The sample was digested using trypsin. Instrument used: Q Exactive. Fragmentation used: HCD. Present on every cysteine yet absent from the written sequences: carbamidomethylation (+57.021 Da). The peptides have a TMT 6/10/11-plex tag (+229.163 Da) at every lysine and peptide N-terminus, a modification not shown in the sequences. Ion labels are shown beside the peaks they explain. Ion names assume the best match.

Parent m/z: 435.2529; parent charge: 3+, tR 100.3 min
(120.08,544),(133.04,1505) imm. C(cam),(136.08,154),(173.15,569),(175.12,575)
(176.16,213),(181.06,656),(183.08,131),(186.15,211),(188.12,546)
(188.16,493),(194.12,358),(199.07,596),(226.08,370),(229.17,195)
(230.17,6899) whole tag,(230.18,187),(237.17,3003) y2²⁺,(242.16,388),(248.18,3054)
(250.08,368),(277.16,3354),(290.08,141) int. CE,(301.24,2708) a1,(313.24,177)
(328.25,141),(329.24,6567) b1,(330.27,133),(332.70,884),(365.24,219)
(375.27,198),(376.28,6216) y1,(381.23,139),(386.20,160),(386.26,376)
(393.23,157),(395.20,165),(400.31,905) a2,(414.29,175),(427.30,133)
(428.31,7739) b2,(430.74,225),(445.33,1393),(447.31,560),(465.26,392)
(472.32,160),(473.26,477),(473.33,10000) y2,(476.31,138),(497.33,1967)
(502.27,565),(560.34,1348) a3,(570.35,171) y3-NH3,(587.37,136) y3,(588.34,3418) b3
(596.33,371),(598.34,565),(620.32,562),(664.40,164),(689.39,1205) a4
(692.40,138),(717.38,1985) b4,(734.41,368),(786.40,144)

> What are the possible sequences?
VVCENPK
Posterior probability: 0.95

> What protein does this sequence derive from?
Protein THEMIS2 (THEMIS2, Q5TEJ8), residues 60 to 66.

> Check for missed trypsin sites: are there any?
No site was missed.